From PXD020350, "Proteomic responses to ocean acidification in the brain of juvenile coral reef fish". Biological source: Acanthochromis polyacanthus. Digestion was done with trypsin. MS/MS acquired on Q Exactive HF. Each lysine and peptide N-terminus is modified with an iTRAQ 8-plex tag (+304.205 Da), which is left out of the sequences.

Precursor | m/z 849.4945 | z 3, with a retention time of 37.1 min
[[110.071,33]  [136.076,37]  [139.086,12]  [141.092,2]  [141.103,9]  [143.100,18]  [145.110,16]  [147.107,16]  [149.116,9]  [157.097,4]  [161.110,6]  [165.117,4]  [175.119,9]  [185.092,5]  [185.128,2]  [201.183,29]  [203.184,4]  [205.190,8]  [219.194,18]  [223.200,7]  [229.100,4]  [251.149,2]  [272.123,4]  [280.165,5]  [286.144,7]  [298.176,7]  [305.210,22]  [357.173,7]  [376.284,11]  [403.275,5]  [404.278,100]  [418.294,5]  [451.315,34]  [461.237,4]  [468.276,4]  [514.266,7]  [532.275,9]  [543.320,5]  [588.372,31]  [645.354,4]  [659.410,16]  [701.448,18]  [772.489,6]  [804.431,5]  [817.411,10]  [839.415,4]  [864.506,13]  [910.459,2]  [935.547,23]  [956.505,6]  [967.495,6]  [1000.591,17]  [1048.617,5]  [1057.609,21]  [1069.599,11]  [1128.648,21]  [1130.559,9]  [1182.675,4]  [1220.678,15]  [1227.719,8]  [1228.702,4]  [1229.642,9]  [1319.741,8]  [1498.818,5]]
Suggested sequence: VPSIYAIGDVVAGPMLAHK, 0.99
Molecular formula: C103[13C]14H192N28[15N]2O30S | Matched intensity: 65% | Backbone bonds with an ion: 14 of 18 | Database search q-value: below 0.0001 | Neutral mass: 2545.462 Da | Order not fixed by the main ion series: P2-S3, G8-D9, P14-M15, A17-H18
Interpreted peaks:
[[110.071,33] [immonium H]  [136.076,37] [immonium Y]  [139.086,12] [n/a]  [141.092,2] [n/a]  [141.103,9] [n/a]  [143.100,18] [n/a]  [145.110,16] [n/a]  [147.107,16] [n/a]  [149.116,9] [n/a]  [157.097,4] [int PS-CO]  [161.110,6] [n/a]  [165.117,4] [n/a]  [175.119,9] [n/a]  [185.092,5] [int PS]  [185.128,2] [int AI]  [201.183,29] [n/a]  [203.184,4] [n/a]  [205.190,8] [n/a]  [219.194,18] [n/a]  [223.200,7] [n/a]  [229.100,4] [int PM]  [251.149,2] [n/a]  [272.123,4] [int GDV]  [280.165,5] [int PSI-H2O]  [286.144,7] [n/a]  [298.176,7] [int PSI]  [305.210,22] [whole tag]  [357.173,7] [int AIGD]  [376.284,11] [a1]  [403.275,5] [n/a]  [404.278,100] [b1]  [418.294,5] [n/a]  [451.315,34] [y1]  [461.237,4] [int PSIY]  [468.276,4] [n/a]  [514.266,7] [n/a]  [532.275,9] [int PSIYA]  [543.320,5] [n/a]  [588.372,31] [b3]  [645.354,4] [int PSIYAI]  [659.410,16] [y3]  [701.448,18] [b4]  [772.489,6] [y4]  [804.431,5] [n/a]  [817.411,10] [n/a]  [839.415,4] [n/a]  [864.506,13] [b5]  [910.459,2] [n/a]  [935.547,23] [b6]  [956.505,6] [n/a]  [967.495,6] [n/a]  [1000.591,17] [y6]  [1048.617,5] [b7]  [1057.609,21] [y7]  [1069.599,11] [n/a]  [1128.648,21] [y8]  [1130.559,9] [n/a]  [1182.675,4] [n/a]  [1220.678,15] [b9]  [1227.719,8] [y9]  [1228.702,4] [n/a]  [1229.642,9] [n/a]  [1319.741,8] [b10]  [1498.818,5] [y12]]